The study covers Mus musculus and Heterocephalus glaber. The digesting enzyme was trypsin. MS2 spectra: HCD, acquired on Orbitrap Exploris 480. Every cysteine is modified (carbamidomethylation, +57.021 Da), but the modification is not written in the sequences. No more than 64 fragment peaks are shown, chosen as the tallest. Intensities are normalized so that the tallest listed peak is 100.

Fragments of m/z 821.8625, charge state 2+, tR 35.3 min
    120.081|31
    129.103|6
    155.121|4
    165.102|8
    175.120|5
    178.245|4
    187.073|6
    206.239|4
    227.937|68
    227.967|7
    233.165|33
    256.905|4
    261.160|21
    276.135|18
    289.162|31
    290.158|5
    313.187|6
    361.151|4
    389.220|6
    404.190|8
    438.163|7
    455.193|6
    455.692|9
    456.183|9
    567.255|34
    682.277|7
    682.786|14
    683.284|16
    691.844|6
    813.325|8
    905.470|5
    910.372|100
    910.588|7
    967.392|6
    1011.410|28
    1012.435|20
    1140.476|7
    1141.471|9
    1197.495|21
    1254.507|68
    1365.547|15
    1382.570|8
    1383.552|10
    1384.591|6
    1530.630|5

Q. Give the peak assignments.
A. 175.120 [y1 +R]; 289.162 [y3 +GG]; 404.190 [y4 +D]; 567.255 [y5 +Y]; 682.277 [y6 +D]; 813.325 [y7 +M]; 910.372 [y8 +P]; 455.692 [y8^2]; 1140.476 [y10 +ET]; 1197.495 [y11 +G]; 1254.507 [y12 +G]; 1382.570 [y13 +Q]; 261.160 [b2 +IF]; 389.220 [b3 +Q]; 1365.547 [y13-NH3]; 682.786 [y13-H2O^2]; 683.284 [y13-NH3^2]; 233.165 [a2]; 187.073 [int GE]; 276.135 [int FQ]; 120.081 [immonium F]; 1141.471 [y10 iso1]

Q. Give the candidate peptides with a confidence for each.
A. IFQGGETPMDYDGGR (0.99)

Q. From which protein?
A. Protein disulfide-isomerase A6 (PDIA6, A0A0P6JU53, Heterocephalus glaber), residues 242 to 256; the same sequence is also encoded elsewhere (other genes: 1).

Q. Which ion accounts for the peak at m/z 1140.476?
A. Ion: y10. m/z: 1140.476. Corresponds to the last 10 residues (ETPMDYDGGR), charge 1+.